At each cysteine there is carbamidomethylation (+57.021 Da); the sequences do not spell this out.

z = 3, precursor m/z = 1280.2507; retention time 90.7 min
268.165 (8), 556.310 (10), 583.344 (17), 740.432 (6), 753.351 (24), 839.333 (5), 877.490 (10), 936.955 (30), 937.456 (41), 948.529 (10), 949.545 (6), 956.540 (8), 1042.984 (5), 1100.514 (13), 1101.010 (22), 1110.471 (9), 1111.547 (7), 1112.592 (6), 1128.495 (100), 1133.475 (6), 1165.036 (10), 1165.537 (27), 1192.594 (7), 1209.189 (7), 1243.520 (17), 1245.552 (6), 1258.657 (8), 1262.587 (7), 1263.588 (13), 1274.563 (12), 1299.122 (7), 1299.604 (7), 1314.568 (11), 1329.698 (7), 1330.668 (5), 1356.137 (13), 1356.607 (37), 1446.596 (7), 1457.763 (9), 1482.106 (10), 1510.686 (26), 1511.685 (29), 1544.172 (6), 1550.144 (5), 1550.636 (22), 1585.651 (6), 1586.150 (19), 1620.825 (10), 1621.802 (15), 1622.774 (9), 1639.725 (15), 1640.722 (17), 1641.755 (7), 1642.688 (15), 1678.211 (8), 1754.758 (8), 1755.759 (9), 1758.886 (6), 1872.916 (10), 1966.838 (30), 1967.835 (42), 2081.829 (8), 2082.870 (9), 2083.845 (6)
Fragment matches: 753.351 (y6), 1128.495 (y9 +PYD), 1243.520 (y10 +D), 1314.568 (y11 +A), 1510.686 (y13 +PV), 1639.725 (y14 +E), 1754.758 (y15 +D), 1966.838 (y17 +PD), 2081.829 (y18 +D), 1550.144 (y26++), 1585.651 (y27++ +A), 556.310 (b6), 740.432 (b8 +LA), 877.490 (b9 +H), 948.529 (b10 +A), 1258.657 (b12 +YF), 1329.698 (b13 +A), 1457.763 (b14 +Q), 1620.825 (b15 +Y), 1872.916 (b17 +HD), 936.955 (b17++), 1042.984 (b19++ +PD), 1100.514 (b20++ +D), 1165.036 (b21++ +E), 1356.137 (b25++), 1110.471 (y9-H2O), 268.165 (b3-H2O), 1274.563 (prec-NH3+++), 937.456 (b17++ isotope), 1101.010 (b20++ isotope), 1165.537 (b21++ isotope), 1511.685 (y13 isotope), 1586.150 (y27++ isotope), 1640.722 (y14 isotope), 1755.759 (y15 isotope), 1967.835 (y17 isotope)
Best match: ITAAQALAHAYFAQYHDPDDEPVADPYDQSFESR
Conf.: 99%
Chemical formula: C171H240N44O58; Precursor mass error: +3.1 ppm; Share of listed intensity explained: 70%; Bond coverage: 18 of 33; Species: Mus musculus; Observed mass: 3837.730 Da; Order not shown by the fragments: I1-A6, Y11-F12, P18-D19, P22-V23, P26-D28, Q29-R34

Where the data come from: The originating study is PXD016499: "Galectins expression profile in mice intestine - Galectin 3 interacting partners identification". The sample originates from Mus musculus. The sample: strain: C57BL/6; material: jejunum enterocytes. Peptides were produced with trypsin as the protease. Dissociation method: HCD.